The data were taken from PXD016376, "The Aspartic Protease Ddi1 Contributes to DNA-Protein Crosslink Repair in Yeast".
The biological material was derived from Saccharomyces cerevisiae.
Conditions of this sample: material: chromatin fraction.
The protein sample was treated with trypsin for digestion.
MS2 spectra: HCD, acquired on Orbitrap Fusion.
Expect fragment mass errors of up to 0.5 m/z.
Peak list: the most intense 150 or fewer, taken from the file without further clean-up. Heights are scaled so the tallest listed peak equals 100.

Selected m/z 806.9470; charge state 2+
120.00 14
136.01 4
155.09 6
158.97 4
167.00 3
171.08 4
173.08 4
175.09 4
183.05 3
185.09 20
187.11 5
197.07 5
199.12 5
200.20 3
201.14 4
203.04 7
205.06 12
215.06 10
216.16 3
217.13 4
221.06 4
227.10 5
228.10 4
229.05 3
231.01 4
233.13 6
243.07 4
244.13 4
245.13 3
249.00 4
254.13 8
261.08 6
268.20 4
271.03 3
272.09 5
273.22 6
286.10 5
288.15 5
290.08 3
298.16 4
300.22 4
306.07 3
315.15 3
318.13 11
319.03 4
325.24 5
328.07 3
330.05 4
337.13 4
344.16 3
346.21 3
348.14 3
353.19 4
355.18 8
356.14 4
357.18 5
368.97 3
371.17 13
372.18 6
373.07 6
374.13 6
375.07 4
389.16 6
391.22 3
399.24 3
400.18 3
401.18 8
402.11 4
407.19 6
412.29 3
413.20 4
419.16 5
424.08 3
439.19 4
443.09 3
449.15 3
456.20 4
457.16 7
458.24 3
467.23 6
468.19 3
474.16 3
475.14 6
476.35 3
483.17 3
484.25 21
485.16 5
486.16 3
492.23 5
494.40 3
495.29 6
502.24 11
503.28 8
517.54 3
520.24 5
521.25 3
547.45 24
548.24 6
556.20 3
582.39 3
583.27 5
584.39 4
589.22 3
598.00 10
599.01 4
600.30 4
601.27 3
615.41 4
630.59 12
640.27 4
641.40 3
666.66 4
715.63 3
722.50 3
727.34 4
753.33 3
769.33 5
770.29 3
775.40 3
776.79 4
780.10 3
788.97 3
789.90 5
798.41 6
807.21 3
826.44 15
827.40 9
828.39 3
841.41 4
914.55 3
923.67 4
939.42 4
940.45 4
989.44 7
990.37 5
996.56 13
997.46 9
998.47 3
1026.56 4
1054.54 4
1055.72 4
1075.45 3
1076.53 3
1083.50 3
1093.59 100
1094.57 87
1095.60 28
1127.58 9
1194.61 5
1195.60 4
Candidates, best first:
* FGLTTPGLGWVLWR[Label:13C(6)15N(4)] - confident
Modifications: a heavy SILAC label on R14
Monoisotopic mass: 1611.8801 Da
Precursor mass error: -0.4 ppm
Share of listed intensity explained: 44%
Backbone bonds with an ion: 10 of 13
Species: Saccharomyces cerevisiae
Measured neutral mass: 1611.879 Da
Marked peaks:
W immonium	158.97
y1	185.09
b2-H2O	187.11
b2	205.06
b3-H2O	300.22
b3	318.13
y2-H2O	353.19
y2	371.17
a4	391.22
b4-H2O	401.18
b4	419.16
y3-NH3	467.23
y3	484.25
y3 13C	485.16
a5	492.23
b5-H2O	502.24
b5	520.24
y9++	547.45
y4	583.27
y10++	598.00
y6	826.44
y6 13C	827.40
y8	996.56
y8 13C	997.46
y9	1093.59
y9 13C	1094.57
y10	1194.61
y10 13C	1195.60